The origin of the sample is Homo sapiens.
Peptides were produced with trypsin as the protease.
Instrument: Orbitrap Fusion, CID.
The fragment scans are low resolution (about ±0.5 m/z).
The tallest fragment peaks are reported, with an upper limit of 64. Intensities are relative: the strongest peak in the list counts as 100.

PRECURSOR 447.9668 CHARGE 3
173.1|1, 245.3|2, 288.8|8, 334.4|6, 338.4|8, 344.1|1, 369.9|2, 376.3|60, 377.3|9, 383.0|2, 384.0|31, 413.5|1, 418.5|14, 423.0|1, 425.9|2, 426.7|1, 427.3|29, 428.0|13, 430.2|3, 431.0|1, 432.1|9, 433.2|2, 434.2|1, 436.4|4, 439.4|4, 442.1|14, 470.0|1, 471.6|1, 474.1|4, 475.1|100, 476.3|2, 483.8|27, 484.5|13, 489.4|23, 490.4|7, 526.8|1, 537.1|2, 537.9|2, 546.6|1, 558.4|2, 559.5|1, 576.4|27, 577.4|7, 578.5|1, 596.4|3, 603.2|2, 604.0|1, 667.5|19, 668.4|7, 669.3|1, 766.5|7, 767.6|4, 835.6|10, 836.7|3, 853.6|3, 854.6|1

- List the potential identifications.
  [+229.1629]-LGPVAVSIK[+229.1629]
Assignment confidence: firm, 99%
Lower-ranked matches: none in contention

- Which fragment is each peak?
  - y3^2+, 288.8
- b5^2+, 334.4
- y4^2+, 338.4
- y1, 376.3
- y1 iso1, 377.3
- b6^2+, 384.0
- b7-H2O^2+, 418.5
- b7^2+, 427.3
- parent-H2O^3+, 442.1
- b8-H2O^2+, 475.1
- b8^2+, 483.8
- y2, 489.4
- y2 iso1, 490.4
- y3, 576.4
- y3 iso1, 577.4
- b4, 596.4
- b5, 667.5
- b5 iso1, 668.4
- b6, 766.5
- b6 iso1, 767.6
- b7-H2O, 835.6
- b7-H2O iso1, 836.7
- b7, 853.6
- b7 iso1, 854.6